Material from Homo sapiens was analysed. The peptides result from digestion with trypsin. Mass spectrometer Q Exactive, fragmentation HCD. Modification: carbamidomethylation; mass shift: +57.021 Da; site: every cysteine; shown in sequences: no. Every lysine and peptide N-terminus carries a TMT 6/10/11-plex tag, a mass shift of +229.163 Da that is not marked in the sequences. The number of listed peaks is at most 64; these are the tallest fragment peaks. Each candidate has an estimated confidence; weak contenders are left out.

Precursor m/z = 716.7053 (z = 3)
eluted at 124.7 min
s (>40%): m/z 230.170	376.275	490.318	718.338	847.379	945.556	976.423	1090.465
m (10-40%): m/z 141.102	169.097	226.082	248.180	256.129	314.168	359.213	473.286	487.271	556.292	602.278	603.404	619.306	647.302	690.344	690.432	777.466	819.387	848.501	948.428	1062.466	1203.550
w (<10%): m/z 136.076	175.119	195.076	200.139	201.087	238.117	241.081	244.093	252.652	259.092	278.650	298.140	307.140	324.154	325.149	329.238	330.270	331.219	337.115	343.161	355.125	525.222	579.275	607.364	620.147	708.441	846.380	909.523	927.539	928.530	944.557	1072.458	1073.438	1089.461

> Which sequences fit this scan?
EQCAEENIPASSLNK
Certainty: 0.99
Also possible: n/a

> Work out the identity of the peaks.
- 141.102: int. PA-CO
- 169.097: int. PA
- 201.087: int. AE
- 226.082: int. EN-H2O
- 230.170: tag ion
- 238.117: int. PAS-H2O
- 241.081: int. EE-H2O
- 244.093: int. EN
- 256.129: int. PAS
- 259.092: int. EE
- 331.219: a1
- 343.161: int. PASS
- 359.213: b1
- 376.275: y1
- 473.286: y7++
- 487.271: b2
- 490.318: y2
- 603.404: y3
- 619.306: a3
- 647.302: b3
- 690.344: a4
- 690.432: y4
- 718.338: b4
- 777.466: y5
- 819.387: a5
- 847.379: b5
- 848.501: y6
- 927.539: y7-H2O
- 928.530: y7-NH3
- 945.556: y7
- 948.428: a6
- 976.423: b6
- 1062.466: a7
- 1072.458: b7-H2O
- 1073.438: b7-NH3
- 1090.465: b7
- 1203.550: b8